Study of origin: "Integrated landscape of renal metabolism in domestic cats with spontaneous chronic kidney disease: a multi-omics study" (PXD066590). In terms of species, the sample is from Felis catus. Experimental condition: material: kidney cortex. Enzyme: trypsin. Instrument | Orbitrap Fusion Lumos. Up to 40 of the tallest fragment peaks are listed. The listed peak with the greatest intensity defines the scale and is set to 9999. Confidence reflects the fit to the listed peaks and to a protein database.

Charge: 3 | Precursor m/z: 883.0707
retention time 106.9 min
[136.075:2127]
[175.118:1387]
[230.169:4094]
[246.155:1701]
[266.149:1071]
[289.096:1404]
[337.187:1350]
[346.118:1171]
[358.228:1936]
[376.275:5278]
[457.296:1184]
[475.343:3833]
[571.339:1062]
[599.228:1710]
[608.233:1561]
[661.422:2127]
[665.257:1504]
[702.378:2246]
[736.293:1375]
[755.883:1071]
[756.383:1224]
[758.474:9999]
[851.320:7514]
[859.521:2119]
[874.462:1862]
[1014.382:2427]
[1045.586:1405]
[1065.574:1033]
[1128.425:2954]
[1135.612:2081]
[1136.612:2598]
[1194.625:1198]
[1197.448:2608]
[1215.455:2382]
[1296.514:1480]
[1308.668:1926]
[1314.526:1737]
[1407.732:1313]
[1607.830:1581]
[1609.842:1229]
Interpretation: [+229.1629]-DC[+57.0215]C[+57.0215]ADYNSVC[+57.0215]QGETPWVK[+229.1629]
Probability: 99%
Monoisotopic mass: 2646.1918 Da | Mass error: -0.6 ppm | Bond coverage: 13 of 17 | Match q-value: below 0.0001 | From protein: Ectonucleotide pyrophosphatase/phosphodiesterase family member 3 (ENPP3, A0ABI7XG65) | Precursor neutral mass: 2646.190 Da | Residues the ladder does not order: D1-C3, C10-Q11, G12-E13
Fragment assignments: 758.474 (y4); 851.320 (b5); 376.275 (y1); 230.169 (intact tag); 475.343 (y2); 1128.425 (b7); 1197.448 (b8-H2O); 1014.382 (b6); 1215.455 (b8); 136.075 (immonium Y); 661.422 (y3); 859.521 (y5); 1314.526 (b9); 665.257 (b3); 1296.514 (b9-H2O); 1045.586 (y7); 289.096 (int C[+57.0215]Q); 736.293 (b4); 346.118 (int C[+57.0215]QG)